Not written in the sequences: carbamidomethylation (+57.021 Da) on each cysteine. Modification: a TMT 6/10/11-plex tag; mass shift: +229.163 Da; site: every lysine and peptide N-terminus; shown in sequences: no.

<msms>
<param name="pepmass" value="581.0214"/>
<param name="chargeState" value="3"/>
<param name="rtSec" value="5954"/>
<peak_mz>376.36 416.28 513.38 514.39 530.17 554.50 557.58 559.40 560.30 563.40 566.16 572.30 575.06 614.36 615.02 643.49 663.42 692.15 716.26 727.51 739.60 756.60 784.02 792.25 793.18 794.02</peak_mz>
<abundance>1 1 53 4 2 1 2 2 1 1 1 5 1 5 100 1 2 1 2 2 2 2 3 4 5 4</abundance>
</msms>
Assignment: WAVGIKDPQIR
ID confidence: 0.99
Could also be: nothing close
Mods: only the fixed ones
Formula: C75[13C]8H135N19[15N]2O19
Calculated mass: 1740.0452 Da
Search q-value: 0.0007
Protein's organism: Homo sapiens
Neutral mass: 1740.042 Da
Residues whose order the peaks leave open: W1-D7, P8-Q9
Annotated peaks: 513.38 [y4+], 615.02 [b7++], 727.51 [b9++ +PQ], 784.02 [b10++ +I], 514.39 [y4+ iso1]

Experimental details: The sample is from Homo sapiens. Protease used: trypsin. The instrument in this experiment was Orbitrap Fusion Lumos; ions were fragmented by CID. Fragment masses are of low resolution, good to about 0.5 m/z.